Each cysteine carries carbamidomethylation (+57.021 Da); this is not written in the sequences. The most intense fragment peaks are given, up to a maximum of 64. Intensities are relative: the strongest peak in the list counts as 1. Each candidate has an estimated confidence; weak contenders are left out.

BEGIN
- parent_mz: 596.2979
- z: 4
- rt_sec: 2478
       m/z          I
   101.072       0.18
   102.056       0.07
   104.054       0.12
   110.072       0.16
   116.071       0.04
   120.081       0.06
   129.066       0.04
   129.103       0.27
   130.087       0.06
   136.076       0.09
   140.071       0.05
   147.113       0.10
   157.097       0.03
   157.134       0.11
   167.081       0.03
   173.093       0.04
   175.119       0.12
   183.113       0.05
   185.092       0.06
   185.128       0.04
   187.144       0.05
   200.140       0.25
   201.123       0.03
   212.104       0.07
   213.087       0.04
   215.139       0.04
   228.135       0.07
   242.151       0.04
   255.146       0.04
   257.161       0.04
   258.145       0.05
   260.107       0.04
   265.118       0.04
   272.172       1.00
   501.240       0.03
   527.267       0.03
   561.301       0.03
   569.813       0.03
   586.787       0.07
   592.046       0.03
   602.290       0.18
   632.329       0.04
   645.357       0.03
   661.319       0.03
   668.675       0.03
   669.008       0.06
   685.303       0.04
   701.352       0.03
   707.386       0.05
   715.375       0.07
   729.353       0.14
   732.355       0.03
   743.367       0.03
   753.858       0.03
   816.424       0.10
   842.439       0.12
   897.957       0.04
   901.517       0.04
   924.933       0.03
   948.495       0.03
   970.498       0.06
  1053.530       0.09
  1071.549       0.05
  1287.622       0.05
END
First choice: QTMQVDEHARPQ[+0.9840]TTLEQLQK
Reliability: tentative
Measured neutral mass: 2381.162 Da
Peak labels: 101.072 a1; 102.056 E immonium; 104.054 M immonium; 110.072 H immonium; 129.103 y1-H2O; 130.087 y1-NH3; 147.113 y1; 212.104 b2-H2O; 213.087 b2-NH3; 257.161 y2-H2O; 258.145 y2-NH3; 592.046 precursor-NH3++++; 645.357 y5; 685.303 b6-H2O; 707.386 y12++; 897.957 y15++; 924.933 b16-H2O++; 1071.549 y9-H2O

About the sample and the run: The sample was sourced from Homo sapiens. Sample details: material: liver tissue; method: LC-MS/MS, Q Exactive HF. Proteolysis: trypsin. Fragmented by HCD.